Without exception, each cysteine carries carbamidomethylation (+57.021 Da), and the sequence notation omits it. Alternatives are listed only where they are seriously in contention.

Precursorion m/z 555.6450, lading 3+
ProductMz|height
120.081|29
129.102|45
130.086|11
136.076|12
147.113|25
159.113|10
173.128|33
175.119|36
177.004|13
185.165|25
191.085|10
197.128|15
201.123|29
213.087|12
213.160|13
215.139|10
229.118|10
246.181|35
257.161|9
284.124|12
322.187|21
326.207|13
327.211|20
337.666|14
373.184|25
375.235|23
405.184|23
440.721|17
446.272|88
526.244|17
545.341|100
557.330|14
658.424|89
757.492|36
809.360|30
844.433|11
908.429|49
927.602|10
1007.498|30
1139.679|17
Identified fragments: y5 = 545.34, y6 = 658.42, y4 = 446.27, b9 = 908.43, y7 = 757.49, y1 = 175.12, internal TV-28 = 173.13, b10 = 1007.50, b8 = 809.36, internal TV = 201.12, internal VL-28 = 185.17, y3 = 375.24, b8^2+ = 405.18, b5 = 526.24, y11 = 1139.68, internal VL = 213.16, internal PD = 213.09, internal PDA = 284.12, b9-64 = 844.43, a2 = 191.09, y9 = 927.60, y2-17 = 257.16
Suggested sequence: M(ox)AGLHPDAVVLVATVR
Posterior probability: 0.99
Lower-ranked matches: n/a
Modified residues: oxidation on M1; Molecular formula: C73H125N21O21S; Theoretical neutral mass: 1663.9080 Da; Error: +3.1 ppm; Explained intensity: 68%; Cleavages seen: 9 of 15; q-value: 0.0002; From protein: Formate--tetrahydrofolate ligase (fhs, C7GE64); Residues: 317-332; Measured neutral mass: 1663.913 Da

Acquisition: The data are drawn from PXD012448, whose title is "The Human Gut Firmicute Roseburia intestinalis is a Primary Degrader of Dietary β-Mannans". Sample: Roseburia intestinalis L1-82. The protease used was trypsin. MS instrument: Q Exactive | fragmentation: HCD.